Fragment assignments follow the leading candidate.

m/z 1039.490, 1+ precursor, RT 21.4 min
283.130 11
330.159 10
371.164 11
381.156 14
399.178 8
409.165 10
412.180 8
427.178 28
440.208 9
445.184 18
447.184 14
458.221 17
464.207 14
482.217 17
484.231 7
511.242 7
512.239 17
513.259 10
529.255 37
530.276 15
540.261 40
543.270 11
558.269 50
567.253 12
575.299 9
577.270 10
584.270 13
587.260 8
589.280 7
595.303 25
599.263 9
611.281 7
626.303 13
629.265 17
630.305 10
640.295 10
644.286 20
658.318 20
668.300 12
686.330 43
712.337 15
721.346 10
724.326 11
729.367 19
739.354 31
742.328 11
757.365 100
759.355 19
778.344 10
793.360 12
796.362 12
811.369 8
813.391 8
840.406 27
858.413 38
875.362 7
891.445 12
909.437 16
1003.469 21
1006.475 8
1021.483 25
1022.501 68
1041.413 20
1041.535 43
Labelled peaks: y2+ +TY = 283.130, y4+ +QA = 482.217, y5+ +L = 595.303, y6+ +E = 724.326, y7+ +S = 811.369, b4+ = 445.184, b5+ +L = 558.269, b6+ +Q = 686.330, b7+ +A = 757.365, b8+ +T = 858.413, y4-H2O+ = 464.207, y7-H2O+ = 793.360, b4-H2O+ = 427.178, b5-H2O+ = 540.261, b6-H2O+ = 668.300, b7-H2O+ = 739.354, b8-H2O+ = 840.406, a5+ = 530.276, a7+ = 729.367, parent-H2O+ = 1021.483, internal-SEL = 330.159, internal-SELQ = 458.221
ID: EVSELQATY - 99%
Modified residues: none
Elemental formula: C45H70N10O18
Calculated mass: 1038.4870 Da
Cleavages seen: 7 of 8
Species: Homo sapiens
Residues whose order the peaks leave open: E1-V2

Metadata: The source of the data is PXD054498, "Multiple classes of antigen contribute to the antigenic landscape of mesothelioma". Sample from Homo sapiens. Conditions of this sample: material: pleural effusion cells; clinical group: epithelioid malignant pleural mesothelioma; extract: HLA class I peptides (W6/32 immunoprecipitation). The spectra come from peptides that were not subjected to protease digestion. Mass spectrometer used: Bruker Daltonics timsTOF series.